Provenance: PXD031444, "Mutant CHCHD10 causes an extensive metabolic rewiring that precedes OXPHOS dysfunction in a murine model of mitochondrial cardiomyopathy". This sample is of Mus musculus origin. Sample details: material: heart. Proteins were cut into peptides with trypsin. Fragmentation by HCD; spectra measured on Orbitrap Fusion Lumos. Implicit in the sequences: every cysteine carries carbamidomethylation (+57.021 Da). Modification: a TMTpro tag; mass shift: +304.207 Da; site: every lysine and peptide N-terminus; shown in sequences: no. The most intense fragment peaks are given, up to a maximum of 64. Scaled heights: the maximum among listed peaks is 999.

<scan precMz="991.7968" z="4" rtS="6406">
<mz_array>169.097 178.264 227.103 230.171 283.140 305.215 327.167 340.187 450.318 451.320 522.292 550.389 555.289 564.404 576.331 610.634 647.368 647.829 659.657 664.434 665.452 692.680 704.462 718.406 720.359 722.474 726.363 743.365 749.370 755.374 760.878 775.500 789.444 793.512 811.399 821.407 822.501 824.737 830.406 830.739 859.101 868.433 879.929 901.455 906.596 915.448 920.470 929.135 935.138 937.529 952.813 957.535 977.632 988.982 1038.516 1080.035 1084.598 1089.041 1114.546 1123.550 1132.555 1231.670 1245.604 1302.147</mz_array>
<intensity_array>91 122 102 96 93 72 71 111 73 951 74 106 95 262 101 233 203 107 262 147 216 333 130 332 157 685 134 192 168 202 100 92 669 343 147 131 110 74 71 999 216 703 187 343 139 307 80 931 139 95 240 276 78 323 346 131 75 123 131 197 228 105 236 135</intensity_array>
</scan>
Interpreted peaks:
ion	m/z
y1	451.320
y2	564.404
y3	665.452
y4	722.474
y5	793.512
y6	906.596
y7	977.632
b7++	555.289
b9++	647.829
b11++	760.878
b12++	811.399
b13++	879.929
b14++	915.448
b14+++	610.634
b15++	988.982
b15+++	659.657
b16++	1038.516
b16+++	692.680
b17++	1089.041
b17+++	726.363
b18++	1132.555
b18+++	755.374
b20++	1245.604
b20+++	830.739
b21++	1302.147
b21+++	868.433
b22+++	901.455
b23+++	935.138
y4-H2O	704.462
y5-H2O	775.500
b17-H2O++	1080.035
b18-H2O++	1123.550
internal PE	227.103
internal ANP	283.140
internal PEI	340.187
whole tag	305.215
Hits:
  NFTGRNDANPETHAFVTSPEIVTALAIAGTLK [0.99]
Mods: only the fixed ones
Molecular formula: C164[13C]14H285N43[15N]4O54
Calculated mass: 3963.1351 Da
Error: +5.8 ppm
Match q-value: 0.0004
Source protein: Aconitate hydratase, mitochondrial (Aco2, Q99KI0)
Order not fixed by the main ion series: N1-D7, A8-N9, P10-E11, P19-E20, A24-L25